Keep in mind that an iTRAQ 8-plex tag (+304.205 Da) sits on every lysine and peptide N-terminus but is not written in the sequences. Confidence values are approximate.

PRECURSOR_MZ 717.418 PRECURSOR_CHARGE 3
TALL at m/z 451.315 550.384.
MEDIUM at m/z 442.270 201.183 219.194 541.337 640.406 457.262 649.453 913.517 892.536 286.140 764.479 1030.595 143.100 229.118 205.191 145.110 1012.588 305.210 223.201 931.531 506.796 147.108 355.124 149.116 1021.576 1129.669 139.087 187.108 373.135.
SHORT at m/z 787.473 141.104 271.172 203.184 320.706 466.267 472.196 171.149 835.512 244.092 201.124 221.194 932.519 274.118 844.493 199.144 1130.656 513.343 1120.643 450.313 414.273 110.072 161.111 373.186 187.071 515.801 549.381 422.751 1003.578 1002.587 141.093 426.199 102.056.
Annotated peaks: 451.315 (y1 +K) | 550.384 (y2 +V) | 649.453 (y3 +V) | 764.479 (y4 +D) | 835.512 (y5 +A) | 892.536 (y6 +G) | 1021.576 (y7 +E) | 1120.643 (y8 +V) | 442.270 (b1 +H) | 541.337 (b2 +V) | 271.172 (b2^2+) | 640.406 (b3 +V) | 320.706 (b3^2+) | 787.473 (b4 +F) | 844.493 (b5 +G) | 422.751 (b5^2+) | 931.531 (b6 +S) | 466.267 (b6^2+) | 1030.595 (b7 +V) | 515.801 (b7^2+) | 1129.669 (b8 +V) | 913.517 (b6-H2O) | 457.262 (b6-H2O^2+) | 1012.588 (b7-H2O) | 506.796 (b7-H2O^2+) | 414.273 (a1) | 513.343 (a2) | 171.149 (int. VV-CO) | 187.071 (int. EG) | 187.108 (int. SV) | 199.144 (int. VV) | 201.124 (int. VE-CO) | 229.118 (int. VE) | 244.092 (int. GAD) | 286.140 (int. VEG) | 373.135 (int. EGAD) | 102.056 (imm E) | 110.072 (imm H) | 305.210 (intact tag)
Top hit: HVVFGSVVEGADVVK
Estimated probability: 99%
Calculated monoisotopic mass: 2149.2357 Da
Organism: Acanthochromis polyacanthus

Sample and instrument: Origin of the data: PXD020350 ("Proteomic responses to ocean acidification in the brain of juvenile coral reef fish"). Sample: Acanthochromis polyacanthus. Experimental condition: material: whole brain; time: juvenile, 5 weeks old; extract: protein, tryptic peptides, SCX fractionated; mixed channels: control and elevated CO2 (short-term, long-term, inter-generational) for sensitive and tolerant parental phenotypes. The protease used was trypsin. Source instrument: Q Exactive HF.